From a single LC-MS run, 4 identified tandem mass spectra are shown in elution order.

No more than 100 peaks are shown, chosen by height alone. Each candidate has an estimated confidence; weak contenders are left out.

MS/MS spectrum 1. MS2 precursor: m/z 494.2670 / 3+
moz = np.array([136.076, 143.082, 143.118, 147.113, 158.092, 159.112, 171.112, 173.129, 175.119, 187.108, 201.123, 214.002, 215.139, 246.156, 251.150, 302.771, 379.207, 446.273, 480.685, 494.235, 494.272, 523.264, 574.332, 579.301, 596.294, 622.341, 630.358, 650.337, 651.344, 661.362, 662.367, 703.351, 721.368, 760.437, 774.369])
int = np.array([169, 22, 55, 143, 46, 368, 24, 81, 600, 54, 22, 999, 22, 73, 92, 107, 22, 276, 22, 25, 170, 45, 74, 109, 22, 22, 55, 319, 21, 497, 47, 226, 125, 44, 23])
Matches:
1. LHQSGPTVSQTVAR (confidence 0.99)
Mods: none
Identified fragments:
  143.12 internal VA-CO
  158.09 y(1)-NH3
  159.11 internal VS-CO
  171.11 internal VA
  173.13 internal TV-CO
  175.12 y(1)
  187.11 internal VS
  201.12 internal TV
  246.16 y(2)
  251.15 b(2)
  379.21 b(3)
  446.27 y(4)
  523.26 b(5)
  574.33 y(5)
  661.36 y(6)
  662.37 y(6) 13C
  703.35 b(7)-H2O
  721.37 b(7)
  760.44 y(7)

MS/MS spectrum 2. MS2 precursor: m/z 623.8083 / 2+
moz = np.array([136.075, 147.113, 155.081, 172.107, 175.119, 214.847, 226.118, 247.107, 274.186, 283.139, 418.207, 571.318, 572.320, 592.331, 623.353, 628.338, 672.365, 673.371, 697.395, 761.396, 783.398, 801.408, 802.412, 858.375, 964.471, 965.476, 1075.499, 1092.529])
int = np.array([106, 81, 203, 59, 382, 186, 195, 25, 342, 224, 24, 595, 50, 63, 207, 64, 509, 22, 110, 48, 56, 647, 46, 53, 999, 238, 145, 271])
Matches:
1. GPQYETPAEVR (confidence 0.99)
Mods: none
Identified fragments:
  136.08 imm Y
  155.08 b(2)
  175.12 y(1)
  226.12 internal PQ
  274.19 y(2)
  283.14 b(3)
  571.32 y(5)
  572.32 y(5) 13C
  672.37 y(6)
  673.37 y(6) 13C
  783.40 y(7)-H2O
  801.41 y(7)
  802.41 y(7) 13C
  964.47 y(8)
  965.48 y(8) 13C
  1075.50 y(9)-NH3
  1092.53 y(9)

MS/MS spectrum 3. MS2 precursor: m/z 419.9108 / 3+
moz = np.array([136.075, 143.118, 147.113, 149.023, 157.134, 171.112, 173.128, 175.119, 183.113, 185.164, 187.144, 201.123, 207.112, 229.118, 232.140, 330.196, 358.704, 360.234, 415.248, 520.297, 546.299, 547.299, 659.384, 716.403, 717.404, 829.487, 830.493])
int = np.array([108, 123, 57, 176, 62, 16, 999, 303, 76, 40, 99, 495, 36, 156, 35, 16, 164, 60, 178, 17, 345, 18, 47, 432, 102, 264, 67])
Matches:
1. TVEVLGLGEKGR (confidence 0.99)
Mods: none
Identified fragments:
  143.12 internal LG-CO
  171.11 internal LG
  173.13 a(2)
  175.12 y(1)
  183.11 b(2)-H2O
  201.12 b(2)
  229.12 internal VE
  232.14 y(2)
  330.20 y(6)²⁺
  358.70 y(7)²⁺
  360.23 y(3)
  415.25 y(8)²⁺
  520.30 y(10)-H2O²⁺
  546.30 y(5)
  547.30 y(5) 13C
  659.38 y(6)
  716.40 y(7)
  717.40 y(7) 13C
  829.49 y(8)
  830.49 y(8) 13C

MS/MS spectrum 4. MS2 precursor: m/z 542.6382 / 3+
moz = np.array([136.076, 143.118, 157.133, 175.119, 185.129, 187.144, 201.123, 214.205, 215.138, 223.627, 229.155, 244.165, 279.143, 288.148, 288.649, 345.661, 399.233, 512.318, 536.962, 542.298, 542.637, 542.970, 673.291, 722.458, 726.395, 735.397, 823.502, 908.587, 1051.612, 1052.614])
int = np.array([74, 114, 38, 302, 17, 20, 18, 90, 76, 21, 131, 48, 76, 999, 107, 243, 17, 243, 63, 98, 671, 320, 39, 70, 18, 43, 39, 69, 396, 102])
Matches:
1. RLELPLTLDERDR (confidence 0.99)
Mods: none
Identified fragments:
  175.12 y(1)
  187.14 internal LT-CO
  215.14 internal LT
  223.63 y(3)²⁺
  279.14 y(4)-H2O²⁺
  288.15 y(4)²⁺
  288.65 y(4)²⁺ 13C
  345.66 y(5)²⁺
  399.23 b(3)
  512.32 b(4)
  536.96 parent-NH3³⁺
  542.64 parent³⁺
  542.97 parent³⁺ 13C
  673.29 y(5)-NH3
  722.46 b(6)
  726.40 b(12)²⁺
  735.40 y(12)²⁺
  823.50 b(7)
  1051.61 b(9)
  1052.61 b(9) 13C

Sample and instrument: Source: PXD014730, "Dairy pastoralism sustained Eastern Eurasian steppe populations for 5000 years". Conditions of this sample: organism: Homo sapiens (ancient); material: dental calculus; extract: demineralized, SP3 protein extraction. Digestion enzyme: trypsin. Data were collected on Q Exactive.